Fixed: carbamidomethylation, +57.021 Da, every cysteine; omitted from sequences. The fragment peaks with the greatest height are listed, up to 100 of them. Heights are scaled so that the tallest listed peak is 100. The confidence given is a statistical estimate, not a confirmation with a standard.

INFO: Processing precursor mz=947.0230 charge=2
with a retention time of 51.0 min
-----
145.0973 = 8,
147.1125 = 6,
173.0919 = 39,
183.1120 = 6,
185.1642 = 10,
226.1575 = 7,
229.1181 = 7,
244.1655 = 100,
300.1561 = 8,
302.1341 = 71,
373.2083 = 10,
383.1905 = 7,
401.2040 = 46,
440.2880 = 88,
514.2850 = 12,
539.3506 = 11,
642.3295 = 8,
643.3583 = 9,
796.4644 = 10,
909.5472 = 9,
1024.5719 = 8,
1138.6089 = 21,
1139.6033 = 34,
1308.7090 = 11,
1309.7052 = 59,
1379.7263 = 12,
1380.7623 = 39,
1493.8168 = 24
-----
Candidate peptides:
1) TAEVIAGIDDLGQAVPVPK (prob. 99%)
Elemental formula: C84H141N21O28
Calculated mass: 1892.0255 Da
Matched intensity: 69%
Protein match: DinB family protein (RAM_06150, A0A9R0NSA8)
Protein positions: 108-126
Species: Amycolatopsis mediterranei
Observed mass: 1892.031 Da
Residues whose order the peaks leave open: T1-A2, G7-I8, D9-A14, P16-V17
Assigned peaks: a2 at 145.10, y1 at 147.11, b2 at 173.09, int. EV at 229.12, y2 at 244.17, int. AEV at 300.16, b3 at 302.13, a4 at 373.21, b4-H2O at 383.19, b4 at 401.20, y4 at 440.29, b5 at 514.29, y5 at 539.35, y16^2 at 796.46, y11 at 1138.61, y13 at 1308.71, y14 at 1379.73

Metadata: Sample: Amycolatopsis mediterranei S699. Conditions of this sample: material: cells. Enzyme: trypsin. Analysis was carried out on Q Exactive.